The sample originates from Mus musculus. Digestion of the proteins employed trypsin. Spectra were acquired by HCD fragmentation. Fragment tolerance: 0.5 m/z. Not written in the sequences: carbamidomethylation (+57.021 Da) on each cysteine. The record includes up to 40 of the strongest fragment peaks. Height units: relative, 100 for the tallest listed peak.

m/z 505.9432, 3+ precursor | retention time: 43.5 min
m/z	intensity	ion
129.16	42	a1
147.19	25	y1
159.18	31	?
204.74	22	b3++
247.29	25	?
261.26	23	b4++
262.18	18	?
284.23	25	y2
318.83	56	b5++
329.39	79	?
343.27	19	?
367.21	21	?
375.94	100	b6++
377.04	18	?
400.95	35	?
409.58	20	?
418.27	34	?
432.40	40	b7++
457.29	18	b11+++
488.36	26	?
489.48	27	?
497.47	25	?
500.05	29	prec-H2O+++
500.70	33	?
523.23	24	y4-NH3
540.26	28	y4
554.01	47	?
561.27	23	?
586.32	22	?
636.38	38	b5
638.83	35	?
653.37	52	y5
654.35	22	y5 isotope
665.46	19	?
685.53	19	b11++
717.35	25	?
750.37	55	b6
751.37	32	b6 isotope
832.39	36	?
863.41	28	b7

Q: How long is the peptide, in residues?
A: Length: 12 residues.

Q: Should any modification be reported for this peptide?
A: No modification to report.

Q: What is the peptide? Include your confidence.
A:
1) RHNLDNLLQQHK: very high